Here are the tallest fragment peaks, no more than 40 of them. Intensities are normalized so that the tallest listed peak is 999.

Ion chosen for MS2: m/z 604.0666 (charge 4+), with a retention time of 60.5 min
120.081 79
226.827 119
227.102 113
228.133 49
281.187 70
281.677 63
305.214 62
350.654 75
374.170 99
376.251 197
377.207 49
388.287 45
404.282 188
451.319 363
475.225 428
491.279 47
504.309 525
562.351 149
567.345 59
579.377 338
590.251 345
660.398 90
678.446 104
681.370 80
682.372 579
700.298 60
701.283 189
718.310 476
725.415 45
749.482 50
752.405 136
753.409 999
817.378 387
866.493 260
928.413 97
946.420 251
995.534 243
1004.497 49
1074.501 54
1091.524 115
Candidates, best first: {"[+304.2071]-AQVGNDDSPEFAEAVQK[+304.2071]": "99%"}
PTMs: a TMTpro tag on the N-terminus and a TMTpro tag on K17
Molecular formula: C92[13C]14H167N23[15N]4O36
Calculated monoisotopic mass: 2412.2418 Da
Intensity explained: 30%
Cleavages seen: 9 of 16
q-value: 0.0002
Source protein: Protein translocase subunit SecA (secA, Q6MR29)
Position in protein: 507-523
Species: Bdellovibrio bacteriovorus
Residues the ladder does not order: V3-G4, N5-D7, P9-E13
Assignments: Imm-F = 120.081 | y2-17(2+) = 281.677 | tag ion = 305.214 | int PEF = 374.170 | b1 = 376.251 | y1 = 451.319 | b2 = 504.309 | y2-17 = 562.351 | y2 = 579.377 | b4 = 660.398 | y3 = 678.446 | y4 = 749.482 | b7 = 1004.497 | b8-17 = 1074.501 | b8 = 1091.524

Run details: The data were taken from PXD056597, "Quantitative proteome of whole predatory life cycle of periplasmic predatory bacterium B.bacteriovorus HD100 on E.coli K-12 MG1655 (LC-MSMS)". Species of origin: Bdellovibrio bacteriovorus HD100. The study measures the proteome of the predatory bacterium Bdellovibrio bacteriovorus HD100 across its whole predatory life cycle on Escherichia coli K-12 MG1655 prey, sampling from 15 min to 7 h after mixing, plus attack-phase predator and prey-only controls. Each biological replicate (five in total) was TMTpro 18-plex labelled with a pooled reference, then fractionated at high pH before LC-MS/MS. The digesting enzyme was trypsin. Mass spectrometer used: Orbitrap Fusion Lumos.